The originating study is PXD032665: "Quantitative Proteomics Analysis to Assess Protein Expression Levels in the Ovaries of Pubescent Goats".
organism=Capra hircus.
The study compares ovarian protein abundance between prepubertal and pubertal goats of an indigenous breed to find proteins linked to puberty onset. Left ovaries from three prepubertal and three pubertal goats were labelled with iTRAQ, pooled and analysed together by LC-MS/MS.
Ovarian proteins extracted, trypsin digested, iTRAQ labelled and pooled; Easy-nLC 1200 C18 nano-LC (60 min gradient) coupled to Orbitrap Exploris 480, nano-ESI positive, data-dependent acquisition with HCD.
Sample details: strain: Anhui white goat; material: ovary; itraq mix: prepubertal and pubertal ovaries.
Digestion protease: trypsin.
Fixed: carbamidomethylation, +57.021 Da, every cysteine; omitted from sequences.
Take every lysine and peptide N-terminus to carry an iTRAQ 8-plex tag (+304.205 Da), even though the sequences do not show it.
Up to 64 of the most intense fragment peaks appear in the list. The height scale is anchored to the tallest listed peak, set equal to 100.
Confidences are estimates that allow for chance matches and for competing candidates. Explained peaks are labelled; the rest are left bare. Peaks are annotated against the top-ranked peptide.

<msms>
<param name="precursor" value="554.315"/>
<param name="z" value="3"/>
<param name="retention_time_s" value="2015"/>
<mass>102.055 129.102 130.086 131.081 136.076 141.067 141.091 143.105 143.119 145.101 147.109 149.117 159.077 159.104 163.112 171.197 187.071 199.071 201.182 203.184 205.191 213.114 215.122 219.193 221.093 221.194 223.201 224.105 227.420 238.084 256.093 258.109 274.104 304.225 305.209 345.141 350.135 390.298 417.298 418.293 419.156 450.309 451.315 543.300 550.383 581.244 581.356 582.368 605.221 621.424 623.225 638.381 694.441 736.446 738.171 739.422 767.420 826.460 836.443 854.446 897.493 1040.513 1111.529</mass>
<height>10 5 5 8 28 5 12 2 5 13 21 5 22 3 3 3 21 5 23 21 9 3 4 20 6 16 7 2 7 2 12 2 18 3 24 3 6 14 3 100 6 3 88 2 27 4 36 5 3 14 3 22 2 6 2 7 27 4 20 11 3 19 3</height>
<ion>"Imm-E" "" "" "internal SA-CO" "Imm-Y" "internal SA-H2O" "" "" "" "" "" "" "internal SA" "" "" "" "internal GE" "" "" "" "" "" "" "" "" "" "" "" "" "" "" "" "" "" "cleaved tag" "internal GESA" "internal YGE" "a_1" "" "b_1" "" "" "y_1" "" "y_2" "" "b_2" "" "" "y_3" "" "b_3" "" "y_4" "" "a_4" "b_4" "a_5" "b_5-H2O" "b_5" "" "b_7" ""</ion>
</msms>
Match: IYGESADAVK (99%)
Measured neutral mass: 1659.923 Da